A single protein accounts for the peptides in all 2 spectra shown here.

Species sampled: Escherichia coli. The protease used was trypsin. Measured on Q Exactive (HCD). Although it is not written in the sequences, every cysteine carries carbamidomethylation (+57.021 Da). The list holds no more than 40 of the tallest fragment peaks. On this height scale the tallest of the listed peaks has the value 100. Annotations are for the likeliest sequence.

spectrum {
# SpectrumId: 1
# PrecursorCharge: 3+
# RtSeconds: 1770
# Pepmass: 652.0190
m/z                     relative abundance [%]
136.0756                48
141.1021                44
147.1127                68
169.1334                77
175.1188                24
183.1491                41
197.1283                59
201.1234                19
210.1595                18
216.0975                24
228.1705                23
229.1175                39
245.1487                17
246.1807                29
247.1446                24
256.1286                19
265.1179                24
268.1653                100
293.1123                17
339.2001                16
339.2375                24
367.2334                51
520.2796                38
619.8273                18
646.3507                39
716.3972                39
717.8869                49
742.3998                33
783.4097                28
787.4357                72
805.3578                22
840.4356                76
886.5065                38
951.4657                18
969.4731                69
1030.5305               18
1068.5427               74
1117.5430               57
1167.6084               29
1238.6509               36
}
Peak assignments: 147.1127: y1; 246.1807: y2; 646.3507: y6; 783.4097: y7; 840.4356: y8; 969.4731: y9; 1068.5427: y10; 1167.6084: y11; 1238.6509: y12; 619.8273: y12++; 717.8869: y14++; 228.1705: b2; 520.2796: b4; 716.3972: b6; 787.4357: b7; 886.5065: b8; 201.1234: y4-NH3++; 951.4657: y9-H2O; 210.1595: b2-H2O; 339.2001: b3-H2O; 169.1334: int(PV-CO); 197.1283: int(PV); 229.1175: int(VE); 265.1179: int(EY-CO); 268.1653: int(PVA); 293.1123: int(EY); 367.2334: int(PVAV); 136.0756: imm(Y)
Possible identities:
1. KVEYPVAVVEGHNNATVK (prob. 99%)

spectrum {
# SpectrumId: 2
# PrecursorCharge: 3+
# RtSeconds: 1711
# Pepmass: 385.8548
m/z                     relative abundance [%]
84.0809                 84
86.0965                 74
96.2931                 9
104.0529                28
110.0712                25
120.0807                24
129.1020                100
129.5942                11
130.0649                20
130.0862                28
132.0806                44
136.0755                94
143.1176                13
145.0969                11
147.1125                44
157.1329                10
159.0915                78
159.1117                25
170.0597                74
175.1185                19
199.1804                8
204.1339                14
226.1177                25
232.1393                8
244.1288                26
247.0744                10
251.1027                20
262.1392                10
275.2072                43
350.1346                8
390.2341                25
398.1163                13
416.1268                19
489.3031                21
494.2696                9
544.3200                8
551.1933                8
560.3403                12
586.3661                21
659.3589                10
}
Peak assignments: 147.1125: y1; 275.2072: y2; 390.2341: y3; 489.3031: y4; 560.3403: y5; 129.1020: y1-H2O; 130.0862: y1-NH3; 129.5942: y2-NH3++; 350.1346: int(DYA); 84.0809: imm(K-NH3); 104.0529: imm(M); 136.0755: imm(Y); 159.0915: imm(W)
Possible identities:
1. WMDYAVDKK (prob. 99%)

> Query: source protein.
Molybdate-binding protein ModA (modA, P37329).

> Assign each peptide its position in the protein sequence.
WMDYAVDKK (86-94), KVEYPVAVVEGHNNATVK (217-234).

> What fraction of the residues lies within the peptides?
Of 257 residues, they cover 27 (11%).